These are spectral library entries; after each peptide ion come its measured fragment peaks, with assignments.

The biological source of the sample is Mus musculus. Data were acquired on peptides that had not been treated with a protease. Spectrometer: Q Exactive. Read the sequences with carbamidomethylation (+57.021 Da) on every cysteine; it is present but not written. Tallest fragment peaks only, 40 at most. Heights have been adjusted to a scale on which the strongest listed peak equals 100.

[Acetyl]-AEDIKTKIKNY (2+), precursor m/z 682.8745
102.053; 9 (E immonium)
110.072; 6
114.055; 4 (b1)
115.087; 2
117.846; 2
120.081; 3
129.102; 27
136.076; 13 (Y immonium)
159.091; 2
177.085; 2
192.148; 2
199.108; 2
226.117; 2
242.186; 2
243.097; 4 (b2)
245.076; 10
249.160; 7
270.171; 2
277.154; 2
279.098; 5 (y2-NH3)
296.124; 5 (y2)
301.767; 2
358.123; 20 (b3)
379.648; 2
413.784; 2
415.832; 2
424.219; 4 (y3)
465.818; 2
583.330; 8 (b10-H2O 2+)
601.338; 8
673.868; 3 (precursor-H2O 2+)
674.360; 5 (precursor-NH3 2+)
700.355; 3 (b6)
766.441; 6 (y6)
894.530; 6 (y7)
941.511; 5
1059.504; 4
1069.626; 7 (b9)
1183.665; 7 (b10)
1364.740; 100 (precursor)
Match probability: 99%